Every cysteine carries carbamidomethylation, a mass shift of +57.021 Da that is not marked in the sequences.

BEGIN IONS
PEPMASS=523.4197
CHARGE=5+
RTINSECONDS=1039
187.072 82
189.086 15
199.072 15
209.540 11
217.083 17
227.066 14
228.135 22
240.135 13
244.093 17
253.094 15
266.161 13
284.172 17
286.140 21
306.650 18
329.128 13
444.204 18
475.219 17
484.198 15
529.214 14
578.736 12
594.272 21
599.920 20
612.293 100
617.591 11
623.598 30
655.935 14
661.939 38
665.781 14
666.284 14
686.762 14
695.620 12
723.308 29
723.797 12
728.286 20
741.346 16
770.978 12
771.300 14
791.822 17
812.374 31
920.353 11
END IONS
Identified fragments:
ion	m/z
y2+ +HK	284.172
y3+ +C	444.204
y5+ +PA	612.293
y5++	306.650
y7+ +AE	812.374
y8++ +H	475.219
y11++ +HED	665.781
y13++ +HD	791.822
y15+++ +SQ	599.920
y16+++ +A	623.598
y17+++ +D	661.939
y18+++ +T	695.620
b2+ +DA	187.072
b3+ +V	286.140
y2-H2O+	266.161
int(DT-CO)	189.086
int(DT-H2O)	199.072
int(DT)	217.083
int(VQ)	228.135
int(QD)	244.093
int(HD)	253.094
int(PAC)	329.128
y11++ 13C	666.284
Call: DAVQDTDASQHDHEDHAEPACHK
Reliability: secure
Modifications: only the fixed ones
Elemental formula: C104H153N35O43S
Backbone bonds with an ion: 13 of 22
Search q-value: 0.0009
Stretches of unproven order: D1-A2, Q4-D5, S9-Q10, H11-D12, H13-D15, A17-E18, P19-A20, H22-K23

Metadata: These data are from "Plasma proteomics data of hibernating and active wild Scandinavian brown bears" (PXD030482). The sample material stems from Ursus arctos arctos. The sample: material: blood plasma (EDTA); extract: 50K MWCO filter permeate. Digestion was done with trypsin. Tandem mass spectra were obtained on Q Exactive HF by means of HCD fragmentation.